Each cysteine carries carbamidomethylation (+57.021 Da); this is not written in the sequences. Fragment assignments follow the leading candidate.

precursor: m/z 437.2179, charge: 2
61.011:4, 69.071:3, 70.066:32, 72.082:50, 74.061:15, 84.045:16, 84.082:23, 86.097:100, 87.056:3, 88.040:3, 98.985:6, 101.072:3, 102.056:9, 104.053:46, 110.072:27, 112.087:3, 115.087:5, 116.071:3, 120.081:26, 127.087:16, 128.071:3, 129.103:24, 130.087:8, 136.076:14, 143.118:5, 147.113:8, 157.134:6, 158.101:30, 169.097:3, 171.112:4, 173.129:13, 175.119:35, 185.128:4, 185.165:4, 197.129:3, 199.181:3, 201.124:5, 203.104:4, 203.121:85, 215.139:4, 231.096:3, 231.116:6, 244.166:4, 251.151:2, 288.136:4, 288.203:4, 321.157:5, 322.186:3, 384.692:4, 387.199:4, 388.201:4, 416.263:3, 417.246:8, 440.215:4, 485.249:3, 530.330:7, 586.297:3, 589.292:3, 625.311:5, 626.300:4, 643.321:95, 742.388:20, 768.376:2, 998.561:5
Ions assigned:
643.32	y5
203.12	a2
72.08	immonium V
104.05	immonium M
175.12	y1
120.08	immonium F
742.39	y6
74.06	immonium T
136.08	immonium Y
231.12	b2
625.31	y5-18
321.16	y2-17
626.30	y5-17
288.14	b3
112.09	immonium R-17
586.30	y4
485.25	y3
Potential peptides:
  MVGTFYR, 98%
Modifications: none
Monoisotopic mass: 872.4215 Da
Mass error: -0.2 ppm
Share of listed intensity explained: 49%
Precursor neutral mass: 872.421 Da
Stretches of unproven order: F5-Y6

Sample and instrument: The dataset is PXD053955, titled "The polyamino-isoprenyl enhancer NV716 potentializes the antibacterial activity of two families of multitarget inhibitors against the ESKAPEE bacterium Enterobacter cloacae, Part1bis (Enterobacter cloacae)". Sample organism: Enterobacter cloacae. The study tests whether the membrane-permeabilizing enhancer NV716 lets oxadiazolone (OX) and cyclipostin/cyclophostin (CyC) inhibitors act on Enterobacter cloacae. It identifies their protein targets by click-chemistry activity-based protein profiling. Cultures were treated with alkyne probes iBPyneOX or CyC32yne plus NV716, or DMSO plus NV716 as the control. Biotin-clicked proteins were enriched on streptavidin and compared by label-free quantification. The sample: strain: ATCC 23355; material: cell lysate; extract: streptavidin enrichment of click-labelled proteins. Protease: trypsin. Mass spectrometer used: Q Exactive Plus. The peak lists were processed by MaxQuant, which moves fragments of known charge to their 1+ m/z.